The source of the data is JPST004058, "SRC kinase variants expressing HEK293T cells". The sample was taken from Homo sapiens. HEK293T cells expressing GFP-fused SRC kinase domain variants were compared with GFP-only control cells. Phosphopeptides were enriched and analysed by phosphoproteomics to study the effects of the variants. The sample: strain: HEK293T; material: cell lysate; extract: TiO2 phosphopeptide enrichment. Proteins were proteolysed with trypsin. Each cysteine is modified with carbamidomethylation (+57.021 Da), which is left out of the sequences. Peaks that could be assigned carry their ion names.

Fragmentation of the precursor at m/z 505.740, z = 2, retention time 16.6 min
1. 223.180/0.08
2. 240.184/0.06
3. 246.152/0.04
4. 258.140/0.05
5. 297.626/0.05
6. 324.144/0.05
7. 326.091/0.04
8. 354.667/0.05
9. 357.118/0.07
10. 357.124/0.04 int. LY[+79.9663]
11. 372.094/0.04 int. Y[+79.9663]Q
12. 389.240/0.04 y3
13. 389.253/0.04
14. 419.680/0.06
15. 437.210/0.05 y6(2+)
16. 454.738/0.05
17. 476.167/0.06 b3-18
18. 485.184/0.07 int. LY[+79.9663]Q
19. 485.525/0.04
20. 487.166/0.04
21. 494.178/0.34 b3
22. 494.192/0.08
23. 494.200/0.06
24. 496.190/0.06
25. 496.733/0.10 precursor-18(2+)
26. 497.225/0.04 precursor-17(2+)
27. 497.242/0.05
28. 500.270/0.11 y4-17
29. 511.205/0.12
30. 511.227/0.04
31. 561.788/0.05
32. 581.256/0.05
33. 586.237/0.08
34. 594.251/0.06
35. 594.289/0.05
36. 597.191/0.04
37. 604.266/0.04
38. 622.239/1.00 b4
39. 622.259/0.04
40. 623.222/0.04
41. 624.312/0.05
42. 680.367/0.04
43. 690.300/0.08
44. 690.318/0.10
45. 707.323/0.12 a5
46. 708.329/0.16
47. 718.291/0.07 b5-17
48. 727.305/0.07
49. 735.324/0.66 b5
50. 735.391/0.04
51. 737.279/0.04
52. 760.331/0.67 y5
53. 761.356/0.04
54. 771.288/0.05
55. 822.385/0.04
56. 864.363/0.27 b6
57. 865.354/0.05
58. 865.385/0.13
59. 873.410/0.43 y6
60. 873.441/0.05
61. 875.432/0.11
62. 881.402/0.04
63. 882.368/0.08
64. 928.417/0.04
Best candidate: HLY[+79.9663]QIEK (confident, 99%)
Modifications: phosphorylation on Y3
Chemical formula: C43H68N11O15P
Intensity explained: 60%
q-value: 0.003
Taxon: Homo sapiens
Observed mass: 1009.465 Da